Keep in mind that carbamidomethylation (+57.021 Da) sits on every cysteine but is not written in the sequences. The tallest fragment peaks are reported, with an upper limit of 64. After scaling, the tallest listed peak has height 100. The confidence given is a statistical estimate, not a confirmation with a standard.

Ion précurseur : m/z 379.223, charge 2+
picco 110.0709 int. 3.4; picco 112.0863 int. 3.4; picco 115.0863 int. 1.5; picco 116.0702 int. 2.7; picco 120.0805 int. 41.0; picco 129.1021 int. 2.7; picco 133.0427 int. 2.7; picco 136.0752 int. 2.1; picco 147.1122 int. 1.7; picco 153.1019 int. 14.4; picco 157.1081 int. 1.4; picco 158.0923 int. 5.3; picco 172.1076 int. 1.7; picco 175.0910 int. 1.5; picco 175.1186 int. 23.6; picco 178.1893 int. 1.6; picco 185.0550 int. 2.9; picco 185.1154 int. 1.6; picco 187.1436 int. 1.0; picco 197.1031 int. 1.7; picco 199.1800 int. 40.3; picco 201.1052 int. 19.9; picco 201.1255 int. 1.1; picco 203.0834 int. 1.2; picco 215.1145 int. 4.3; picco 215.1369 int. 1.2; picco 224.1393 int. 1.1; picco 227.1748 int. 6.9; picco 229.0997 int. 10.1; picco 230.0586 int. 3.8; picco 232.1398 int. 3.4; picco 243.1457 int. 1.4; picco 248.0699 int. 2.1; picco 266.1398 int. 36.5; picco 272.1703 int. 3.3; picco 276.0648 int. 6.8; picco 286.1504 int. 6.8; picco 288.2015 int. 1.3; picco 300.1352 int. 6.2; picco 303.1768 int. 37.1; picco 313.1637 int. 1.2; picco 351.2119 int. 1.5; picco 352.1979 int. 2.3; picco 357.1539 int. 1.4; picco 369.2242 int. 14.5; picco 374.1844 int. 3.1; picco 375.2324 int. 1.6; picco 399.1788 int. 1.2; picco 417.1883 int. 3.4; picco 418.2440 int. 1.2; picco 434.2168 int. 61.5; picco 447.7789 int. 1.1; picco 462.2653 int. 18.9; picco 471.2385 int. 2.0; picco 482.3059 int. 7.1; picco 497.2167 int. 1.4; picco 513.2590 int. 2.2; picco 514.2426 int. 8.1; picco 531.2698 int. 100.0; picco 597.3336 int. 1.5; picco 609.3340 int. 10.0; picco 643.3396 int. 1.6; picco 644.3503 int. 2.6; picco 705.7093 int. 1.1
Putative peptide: ILPMAGR [very strong, 99%]
PTMs: none
Molecular formula: C33H60N10O8S
Matched intensity: 68%
Backbone bonds with an ion: 6 of 6
Observed mass: 756.431 Da
Order not shown by the fragments: none
Peak identities:
- 531.2698: y5
- 434.2168: y4
- 199.1800: a2
- 303.1768: y3
- 266.1398: y5 2+
- 175.1186: y1
- 201.1052: PM-CO internal
- 229.0997: PM internal
- 514.2426: y5-NH3
- 227.1748: b2
- 286.1504: y3-NH3
- 300.1352: PMA internal
- 158.0923: y1-NH3
- 215.1145: y2-NH3
- 417.1883: y4-NH3
- 232.1398: y2
- 112.0863: R-NH3 immonium
- 644.3503: y6
- 175.0910: MA-CO internal
- 157.1081: y1-H2O
- 203.0834: MA internal

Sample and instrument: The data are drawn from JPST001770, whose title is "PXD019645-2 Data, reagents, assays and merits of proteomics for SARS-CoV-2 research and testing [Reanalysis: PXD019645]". The digesting enzyme was trypsin. What were the spectra measured on? Orbitrap Fusion Lumos.